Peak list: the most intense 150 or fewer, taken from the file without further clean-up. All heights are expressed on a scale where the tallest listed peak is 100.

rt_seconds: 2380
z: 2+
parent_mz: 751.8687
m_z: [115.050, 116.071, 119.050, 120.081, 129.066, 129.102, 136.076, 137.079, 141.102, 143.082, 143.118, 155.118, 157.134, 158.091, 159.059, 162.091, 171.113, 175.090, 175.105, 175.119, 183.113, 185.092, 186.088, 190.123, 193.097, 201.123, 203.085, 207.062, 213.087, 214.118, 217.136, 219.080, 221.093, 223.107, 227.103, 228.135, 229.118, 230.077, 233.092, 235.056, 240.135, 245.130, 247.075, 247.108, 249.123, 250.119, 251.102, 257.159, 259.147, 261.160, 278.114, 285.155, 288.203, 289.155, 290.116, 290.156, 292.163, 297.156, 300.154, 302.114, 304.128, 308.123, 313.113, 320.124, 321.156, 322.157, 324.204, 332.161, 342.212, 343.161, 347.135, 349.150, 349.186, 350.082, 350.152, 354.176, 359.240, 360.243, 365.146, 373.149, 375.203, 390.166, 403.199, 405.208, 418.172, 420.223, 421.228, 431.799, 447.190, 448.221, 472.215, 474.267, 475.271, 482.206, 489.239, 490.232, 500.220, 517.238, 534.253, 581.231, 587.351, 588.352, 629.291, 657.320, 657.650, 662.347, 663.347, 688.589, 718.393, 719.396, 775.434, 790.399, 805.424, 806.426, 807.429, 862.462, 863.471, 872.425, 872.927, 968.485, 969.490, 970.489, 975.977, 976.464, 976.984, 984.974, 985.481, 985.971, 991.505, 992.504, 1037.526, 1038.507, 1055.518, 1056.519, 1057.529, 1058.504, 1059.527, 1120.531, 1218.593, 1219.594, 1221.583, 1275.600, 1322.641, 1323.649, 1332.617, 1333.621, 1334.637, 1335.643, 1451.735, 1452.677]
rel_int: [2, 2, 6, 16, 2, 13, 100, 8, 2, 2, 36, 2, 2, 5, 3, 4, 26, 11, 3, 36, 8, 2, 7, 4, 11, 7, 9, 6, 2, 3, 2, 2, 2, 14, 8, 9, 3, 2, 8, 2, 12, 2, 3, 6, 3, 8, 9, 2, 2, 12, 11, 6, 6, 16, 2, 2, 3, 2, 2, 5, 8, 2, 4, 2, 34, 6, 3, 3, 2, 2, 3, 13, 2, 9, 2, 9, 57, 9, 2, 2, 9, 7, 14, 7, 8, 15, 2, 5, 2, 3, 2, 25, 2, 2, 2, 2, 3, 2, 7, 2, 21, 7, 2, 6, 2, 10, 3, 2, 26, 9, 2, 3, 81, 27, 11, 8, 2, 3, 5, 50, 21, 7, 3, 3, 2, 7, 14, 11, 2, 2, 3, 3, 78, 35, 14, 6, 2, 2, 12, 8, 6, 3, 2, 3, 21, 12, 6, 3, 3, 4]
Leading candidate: VAGGYSYSMLDAIR
Confidence: firm, 99%
Also possible: n/a
PTMs: none | Error: -0.4 ppm | Bonds covered: 12 of 13 | Protein: Guanine deaminase (GDA, Q9Y2T3) | Location: 331-344 | Stretches of unproven order: V1-A2
Ion assignments: 136.076: immonium Y, 805.424: y7, 1055.518: y9, 359.240: y3, 968.485: y8, 175.119: y1, 143.118: a2, 1056.519: y9 iso1, 806.426: y7 iso1, 718.393: y6, 171.113: b2, 474.267: y4, 1332.617: y12, 969.490: y8 iso1, 587.351: y5, 420.223: a5, 1057.529: y9 iso2, 223.107: internal YS-CO, 349.150: internal AGGY, 1333.621: y12 iso1, 193.097: internal GY-CO, 278.114: internal GGY, 807.429: y7 iso2, 719.396: y6 iso1, 360.243: y3 iso1, 251.102: internal YS, 228.135: b3, 233.092: internal YS-H2O, 137.079: immonium Y iso1, 186.088: internal AGG, 201.123: internal LD-CO, 970.489: y8 iso2, 588.352: y5 iso1, 285.155: b4, 288.203: y2, 158.091: y1-NH3, 1275.600: y11, 448.221: b5, 332.161: internal SML, 229.118: internal LD, 447.190: internal SMLD, 475.271: y4 iso1, 257.159: a4, 517.238: b6-H2O, 365.146: internal GGYS, 308.123: internal GYS, 219.080: internal SM, 300.154: internal LDA, 217.136: internal ML-CO, 421.228: a5 iso1, 245.130: internal ML, 129.066: internal AG, 342.212: y3-NH3, 350.152: internal AGGY iso1, 221.093: internal GY, 115.050: internal GG

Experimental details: In terms of species, the sample is from Homo sapiens. Peptides were fragmented with HCD.